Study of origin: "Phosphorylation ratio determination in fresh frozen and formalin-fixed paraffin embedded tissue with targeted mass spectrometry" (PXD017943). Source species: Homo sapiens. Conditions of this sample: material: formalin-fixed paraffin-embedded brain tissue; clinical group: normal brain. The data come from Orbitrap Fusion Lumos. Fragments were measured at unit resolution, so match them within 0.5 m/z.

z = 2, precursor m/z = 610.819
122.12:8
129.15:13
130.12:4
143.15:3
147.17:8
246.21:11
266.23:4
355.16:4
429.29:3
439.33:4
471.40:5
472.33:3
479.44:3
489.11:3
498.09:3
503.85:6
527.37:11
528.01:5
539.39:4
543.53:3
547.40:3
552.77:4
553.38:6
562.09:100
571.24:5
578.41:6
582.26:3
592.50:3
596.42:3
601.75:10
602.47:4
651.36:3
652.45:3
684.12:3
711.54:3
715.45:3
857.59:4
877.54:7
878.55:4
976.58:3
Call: QDVINT[+79.9663]LLPK, probability 70%; or EITQEMQTLK, probability 5%
Measured neutral mass: 1219.623 Da
Matched peaks for the leading candidate: 562.09 -> parent-H3PO4++ | 129.15 -> y1-H2O | 601.75 -> parent-H2O++ | 147.17 -> y1 | 439.33 -> b4-NH3 | 976.58 -> b9-H3PO4 | 651.36 -> y5